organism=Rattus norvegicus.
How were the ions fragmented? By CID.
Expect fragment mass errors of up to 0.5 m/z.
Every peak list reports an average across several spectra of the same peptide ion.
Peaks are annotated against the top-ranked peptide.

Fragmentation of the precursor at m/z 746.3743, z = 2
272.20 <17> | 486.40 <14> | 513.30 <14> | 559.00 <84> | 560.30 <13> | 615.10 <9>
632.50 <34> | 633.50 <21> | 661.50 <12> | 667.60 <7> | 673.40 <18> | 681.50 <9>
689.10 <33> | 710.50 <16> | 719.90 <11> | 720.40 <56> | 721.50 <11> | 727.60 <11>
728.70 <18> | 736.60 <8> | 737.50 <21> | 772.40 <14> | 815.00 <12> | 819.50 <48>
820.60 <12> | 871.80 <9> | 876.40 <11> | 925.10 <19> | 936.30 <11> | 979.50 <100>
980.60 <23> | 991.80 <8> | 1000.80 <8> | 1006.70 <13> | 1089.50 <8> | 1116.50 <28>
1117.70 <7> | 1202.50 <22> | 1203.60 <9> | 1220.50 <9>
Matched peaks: y2 at 272.20 | y4 at 486.40 | b4 at 513.30 | y9²⁺ at 559.00 | y10²⁺ at 632.50 | b5 at 673.40 | y11²⁺ at 689.10 | y6 at 720.40 | y6 M+1 at 721.50 | parent-H2O²⁺ at 737.50 | b6 at 772.40 | y7 at 819.50 | y7 M+1 at 820.60 | y8 at 979.50 | y8 M+1 at 980.60 | b8 at 1006.70 | b9-H2O at 1089.50 | y9 at 1116.50 | y9 M+1 at 1117.70 | b10-H2O at 1202.50 | b10-H2O M+1 at 1203.60 | b10 at 1220.50
First choice: DLFHC(cam)VSFTIPR
Assignment confidence: confident
PTMs: carbamidomethylation on C5; Theoretical neutral mass: 1490.7340 Da; Matched intensity: 74%; Cleavages seen: 8 of 11; From protein: Alpha-1-inhibitor 3 (A1i3, P14046); Residues the ladder does not order: S7-F8, T9-I10, P11-R12